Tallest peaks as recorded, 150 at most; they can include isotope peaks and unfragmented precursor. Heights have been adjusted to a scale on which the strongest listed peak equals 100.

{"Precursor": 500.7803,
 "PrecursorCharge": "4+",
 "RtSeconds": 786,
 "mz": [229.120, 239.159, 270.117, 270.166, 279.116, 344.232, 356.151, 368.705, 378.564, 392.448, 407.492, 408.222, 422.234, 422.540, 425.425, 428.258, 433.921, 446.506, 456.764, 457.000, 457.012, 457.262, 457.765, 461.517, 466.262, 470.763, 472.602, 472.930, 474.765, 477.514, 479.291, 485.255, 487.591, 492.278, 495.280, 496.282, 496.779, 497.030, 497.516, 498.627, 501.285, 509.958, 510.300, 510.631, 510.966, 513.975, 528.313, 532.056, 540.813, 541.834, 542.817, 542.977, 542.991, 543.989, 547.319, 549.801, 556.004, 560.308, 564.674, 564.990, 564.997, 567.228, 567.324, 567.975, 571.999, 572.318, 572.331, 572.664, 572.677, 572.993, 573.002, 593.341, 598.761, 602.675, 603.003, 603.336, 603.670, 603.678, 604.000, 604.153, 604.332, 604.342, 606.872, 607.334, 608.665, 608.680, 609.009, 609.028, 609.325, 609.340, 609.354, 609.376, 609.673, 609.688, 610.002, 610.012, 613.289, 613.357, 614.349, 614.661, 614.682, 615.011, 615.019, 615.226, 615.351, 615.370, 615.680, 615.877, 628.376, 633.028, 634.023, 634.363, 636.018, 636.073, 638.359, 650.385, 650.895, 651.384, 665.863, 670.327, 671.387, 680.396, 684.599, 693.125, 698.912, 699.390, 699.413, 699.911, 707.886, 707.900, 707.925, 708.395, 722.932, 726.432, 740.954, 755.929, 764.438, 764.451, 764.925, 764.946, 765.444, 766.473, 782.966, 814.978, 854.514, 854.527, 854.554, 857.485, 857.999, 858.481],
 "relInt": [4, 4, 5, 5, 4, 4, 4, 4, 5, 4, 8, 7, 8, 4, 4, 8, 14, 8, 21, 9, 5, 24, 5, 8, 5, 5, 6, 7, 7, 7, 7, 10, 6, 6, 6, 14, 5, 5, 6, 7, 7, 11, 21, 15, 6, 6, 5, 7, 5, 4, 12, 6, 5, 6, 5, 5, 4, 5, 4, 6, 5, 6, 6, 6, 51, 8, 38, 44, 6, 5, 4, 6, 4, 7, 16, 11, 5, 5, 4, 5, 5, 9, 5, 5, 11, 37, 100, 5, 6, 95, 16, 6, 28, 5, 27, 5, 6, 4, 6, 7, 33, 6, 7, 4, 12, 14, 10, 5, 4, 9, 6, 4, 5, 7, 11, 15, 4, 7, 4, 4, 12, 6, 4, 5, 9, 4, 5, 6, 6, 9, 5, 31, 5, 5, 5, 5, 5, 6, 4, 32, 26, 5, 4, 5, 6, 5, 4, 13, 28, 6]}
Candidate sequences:
- SAQSVLDSKVMKIKSKHN (very high, 99%)
Modified residues: none
Formula: C85H150N26O27S
Error: +1.8 ppm
Explained intensity: 25%
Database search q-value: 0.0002
Protein match: 3-beta-hydroxysteroid-Delta(8),Delta(7)-isomerase (Ebp, P70245)
Protein positions: 213-230
Organism: Mus musculus
Neutral mass: 1999.092 Da
Residues whose order the peaks leave open: V10-M11, I13-K14, S15-K16, H17-N18
Assigned peaks: 571.999 (y15^3), 572.664 (y15^3 iso2), 572.331 (y15^3 iso1), 614.682 (y16^3), 650.385 (y11^2), 433.921 (y11^3), 496.282 (parent-H2O^4), 857.485 (y15^2), 542.817 (y9^2), 615.351 (y16^3 iso2), 638.359 (y17^3), 509.958 (y13^3), 485.255 (y4), 615.680 (y16^3 iso3), 707.900 (y12^2), 615.019 (y16^3 iso1), 615.011 (y16^3 iso1), 542.977 (y14^3), 606.872 (y10^2), 270.117 (y2), 755.929 (y13-NH3^2), 854.527 (y7), 726.432 (y6), 572.993 (y15^3 iso3), 764.438 (y13^2), 356.151 (b4-H2O), 699.390 (y12-NH3^2), 573.002 (y15^3 iso3), 344.232 (int KSK)

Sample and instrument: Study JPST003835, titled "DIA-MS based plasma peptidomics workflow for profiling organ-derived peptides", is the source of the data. The biological source of the sample is Mus musculus. The workflow contained no protease digestion step. Acquisition instrument: timsTOF HT.